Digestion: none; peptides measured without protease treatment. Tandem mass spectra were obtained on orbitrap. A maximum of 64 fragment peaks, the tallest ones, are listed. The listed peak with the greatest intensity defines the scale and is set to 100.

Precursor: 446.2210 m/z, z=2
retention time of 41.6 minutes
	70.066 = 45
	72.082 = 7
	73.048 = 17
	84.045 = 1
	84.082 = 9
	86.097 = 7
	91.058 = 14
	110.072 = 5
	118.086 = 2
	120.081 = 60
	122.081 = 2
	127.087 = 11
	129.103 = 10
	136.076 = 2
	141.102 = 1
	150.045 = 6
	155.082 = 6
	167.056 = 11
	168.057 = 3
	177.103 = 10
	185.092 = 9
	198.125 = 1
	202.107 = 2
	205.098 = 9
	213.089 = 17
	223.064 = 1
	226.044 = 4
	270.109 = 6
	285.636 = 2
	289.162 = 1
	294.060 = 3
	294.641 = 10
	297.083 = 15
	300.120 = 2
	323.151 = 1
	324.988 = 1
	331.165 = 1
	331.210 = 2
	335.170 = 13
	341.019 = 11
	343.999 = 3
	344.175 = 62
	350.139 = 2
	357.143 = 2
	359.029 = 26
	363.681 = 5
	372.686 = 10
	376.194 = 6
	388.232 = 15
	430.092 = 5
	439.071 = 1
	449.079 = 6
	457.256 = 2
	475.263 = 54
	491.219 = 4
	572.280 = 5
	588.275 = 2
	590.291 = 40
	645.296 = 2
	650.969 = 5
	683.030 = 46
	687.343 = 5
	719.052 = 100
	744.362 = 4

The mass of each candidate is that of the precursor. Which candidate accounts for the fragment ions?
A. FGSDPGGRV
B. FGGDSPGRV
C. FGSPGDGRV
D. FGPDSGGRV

D

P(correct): 0.99
Peaks accounted for: y1 at 118.086; y3 at 331.210; y4 at 388.232; y5 at 475.263; y6 at 590.291; y7 at 687.343; y7++ at 344.175; y8 at 744.362; y8++ at 372.686; b2 at 205.098; y5-H2O at 457.256; y6-H2O at 572.280; y7-H2O++ at 335.170; y8-H2O++ at 363.681; a2 at 177.103; internal GP-CO at 127.087; internal GP at 155.082; internal PD-CO at 185.092; internal PD at 213.089; internal GPD at 270.109; internal PDS at 300.120; internal GPDS at 357.143; P immonium at 70.066; V immonium at 72.082; F immonium at 120.081